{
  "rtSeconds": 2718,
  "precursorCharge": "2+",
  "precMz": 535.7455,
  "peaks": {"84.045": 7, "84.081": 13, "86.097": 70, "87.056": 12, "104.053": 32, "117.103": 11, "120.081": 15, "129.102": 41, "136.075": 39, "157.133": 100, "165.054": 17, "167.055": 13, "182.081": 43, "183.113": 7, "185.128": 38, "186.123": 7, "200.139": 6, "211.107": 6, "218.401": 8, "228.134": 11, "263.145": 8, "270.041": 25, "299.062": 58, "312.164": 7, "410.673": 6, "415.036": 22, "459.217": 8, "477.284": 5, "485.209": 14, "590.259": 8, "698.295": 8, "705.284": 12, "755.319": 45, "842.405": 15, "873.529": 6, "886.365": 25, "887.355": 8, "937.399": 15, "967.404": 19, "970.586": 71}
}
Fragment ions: {"y1 +Y": 182.081, "y6": 698.295, "y7 +G": 755.319, "y8 +M": 886.365, "b2 +AI": 185.128, "a2": 157.133, "internal GK": 186.123, "imm(E-H2O)": 84.045, "imm(K-NH3)": 84.081, "imm(L/I)": 86.097, "imm(M)": 104.053, "imm(Y)": 136.075}
Best match: AIMGSGKEDY
Probability correct: 90%
Mods: none; Theoretical neutral mass: 1069.4750 Da; Mass error: +1.3 ppm; Matched intensity: 48%; Protein: Spermine synthase (SMS, P52788); Location: 180-189; Species: Homo sapiens

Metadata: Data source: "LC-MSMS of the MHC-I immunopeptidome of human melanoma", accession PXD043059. Derived from Homo sapiens. The sample: extract: MHC class I immunoprecipitated peptides. Data were acquired on peptides that had not been treated with a protease. Instrument for these spectra: orbitrap.